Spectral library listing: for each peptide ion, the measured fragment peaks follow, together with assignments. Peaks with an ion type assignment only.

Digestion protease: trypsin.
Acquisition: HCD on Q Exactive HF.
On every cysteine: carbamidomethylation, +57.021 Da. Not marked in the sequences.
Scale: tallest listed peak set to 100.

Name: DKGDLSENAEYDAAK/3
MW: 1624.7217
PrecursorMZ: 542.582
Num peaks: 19
129.1022 100 y1-H2O+
130.0862 26 y1-NH3+
136.0756 73 Y immonium
147.1129 45 y1+
200.1398 8 y2-H2O+
201.1233 17 y2-NH3+
218.1500 20 y2+
226.1179 15 b2-H2O+
289.1873 19 y3+
350.1340 8 internal YDA
404.2147 16 y4+
416.1772 13 b4+
529.2623 14 b5+
567.2772 35 y5+
598.2866 7 b6-H2O+
616.2906 6 b6+
696.3179 22 y6+
767.3587 13 y7+
881.3995 9 y8+
Match confidence: secure

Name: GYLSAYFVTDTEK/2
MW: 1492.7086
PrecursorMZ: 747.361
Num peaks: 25
120.0808 22 F immonium
129.1022 31 y1-H2O+
130.0863 12 y1-NH3+
136.0757 100 Y immonium
147.1128 24 y1+
173.1284 7 internal LS-CO
183.1124 7 internal LS-H2O
193.0972 56 a2+
201.1240 11 internal LS
221.0922 33 b2+
258.1432 4 y2-H2O+
311.1385 5 internal YF
322.1394 6 internal SAY
334.1779 8 b3+
377.2045 12 y3+
403.1987 5 b4-H2O+
469.2050 4 internal SAYF
474.2310 4 b5-H2O+
492.2321 10 y4+
593.2787 23 y5+
692.3469 17 y6+
839.4155 24 y7+
1073.5156 12 y9+
1160.5474 24 y10+
1273.6295 5 y11+
Match confidence: secure

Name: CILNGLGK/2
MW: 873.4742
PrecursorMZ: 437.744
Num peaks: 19
129.1022 20 y1-H2O+
130.0865 9 y1-NH3+
133.0430 26 a1+
147.1129 13 y1+
172.0718 5 internal NG
186.1234 7 y2-H2O+
187.1082 2 y2-NH3+
204.1344 25 y2+
246.1272 100 a2+
274.1226 9 b2+
285.1558 15 internal LNG
317.2192 4 y3+
374.2391 9 y4+
398.2429 1 internal ILNG
471.2557 4 y5-NH3+
488.2827 10 y5+
584.3407 2 y6-NH3+
601.3682 25 y6+
714.4498 3 y7+
Match confidence: secure

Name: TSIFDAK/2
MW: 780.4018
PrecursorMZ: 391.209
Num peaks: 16
120.0807 100 F immonium
129.1022 68 y1-H2O+
130.0864 18 y1-NH3+
147.1127 27 y1+
161.0921 20 a2+
171.0768 2 b2-H2O+
189.0869 8 b2+
200.1400 3 y2-H2O+
201.1234 11 y2-NH3+
218.1501 18 y2+
263.1038 3 internal FD
333.1764 5 y3+
376.1864 3 internal IFD
480.2446 9 y4+
593.3289 4 y5+
680.3597 4 y6+
Match confidence: secure

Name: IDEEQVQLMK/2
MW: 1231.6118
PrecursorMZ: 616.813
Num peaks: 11
129.1023 100 y1-H2O+
130.0863 39 y1-NH3+
147.1128 89 y1+
201.1234 35 a2+
229.1180 36 b2+
278.1530 18 y2+
391.2377 68 y3+
519.2980 15 y4+
875.4684 13 y7+
1004.5081 16 y8+
1119.5400 32 y9+
Match confidence: secure

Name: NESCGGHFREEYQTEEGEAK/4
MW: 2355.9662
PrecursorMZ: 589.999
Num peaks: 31
129.1021 86 y1-H2O+
130.0862 42 y1-NH3+
133.0429 17 C(cam) immonium
136.0756 77 Y immonium
147.1127 77 y1+
173.0921 14 internal EA-CO
187.0712 20 internal EG
200.1392 17 y2-H2O+
201.0875 19 internal EA
203.1028 9 internal TE-CO
213.0868 8 internal TE-H2O
216.0978 68 a2+
218.1500 100 y2+
220.0755 8 internal SC-CO
226.0824 25 b2-H2O+
231.0977 13 internal TE
244.0932 33 b2+
248.0692 11 internal SC
298.1059 10 internal EEG-H2O
316.1132 14 internal EEG
329.1852 9 y3-H2O+
347.1950 7 y3+
404.2143 56 y4+
515.2465 22 y5-H2O+
533.2570 75 y5+
644.2882 22 y6-H2O+
662.2990 48 y6+
763.3470 62 y7+
874.3785 12 y8-NH3+
891.4046 10 y8+
933.9177 10 y16++
Match confidence: secure